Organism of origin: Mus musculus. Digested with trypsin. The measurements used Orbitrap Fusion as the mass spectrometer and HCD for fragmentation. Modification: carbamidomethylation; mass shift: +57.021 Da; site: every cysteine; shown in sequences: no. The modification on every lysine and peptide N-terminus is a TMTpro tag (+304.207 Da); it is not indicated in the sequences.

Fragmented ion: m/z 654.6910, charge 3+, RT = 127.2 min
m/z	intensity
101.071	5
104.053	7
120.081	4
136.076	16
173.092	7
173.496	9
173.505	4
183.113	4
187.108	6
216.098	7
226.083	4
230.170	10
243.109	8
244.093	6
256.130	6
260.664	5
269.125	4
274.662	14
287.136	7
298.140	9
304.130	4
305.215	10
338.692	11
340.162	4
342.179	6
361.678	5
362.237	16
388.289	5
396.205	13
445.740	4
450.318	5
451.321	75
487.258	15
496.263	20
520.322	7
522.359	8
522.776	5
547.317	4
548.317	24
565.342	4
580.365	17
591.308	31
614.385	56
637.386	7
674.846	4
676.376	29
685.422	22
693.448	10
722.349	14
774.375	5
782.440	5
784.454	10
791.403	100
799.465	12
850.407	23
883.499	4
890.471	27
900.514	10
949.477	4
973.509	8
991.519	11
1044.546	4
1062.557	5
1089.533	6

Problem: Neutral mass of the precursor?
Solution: 1961.051 Da, i.e. (m/z − 1.00728) × 3.

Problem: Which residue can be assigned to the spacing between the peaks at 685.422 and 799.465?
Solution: Taking the difference yields 114.043, in agreement with asparagine (N), residue mass 114.043.

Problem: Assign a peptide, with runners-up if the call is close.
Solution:
1. GWQDVTATNAYK | 99%

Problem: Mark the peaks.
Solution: Q immonium = 101.071; Y immonium = 136.076; internal TA = 173.092; internal TN = 216.098; internal QD = 244.093; internal ATN-H2O = 269.125; internal ATN = 287.136; whole tag = 305.215; b(1) = 362.237; y(1) = 451.321; a(2) = 520.322; b(2) = 548.317; y(2) = 614.385; b(3) = 676.376; y(3) = 685.422; b(4)-NH3 = 774.375; y(4)-NH3 = 782.440; b(4) = 791.403; y(4) = 799.465; b(5) = 890.471; y(5) = 900.514; b(6)-H2O = 973.509; b(6) = 991.519; b(7)-H2O = 1044.546; b(7) = 1062.557

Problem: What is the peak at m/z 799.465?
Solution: m/z 799.465 corresponds to y(4), i.e. the last 4 residues (NAYK), charge 1+.

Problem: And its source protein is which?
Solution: Tumor protein D52 (Tpd52, Q62393), residues 125 to 136.

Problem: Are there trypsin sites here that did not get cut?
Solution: The peptide contains none.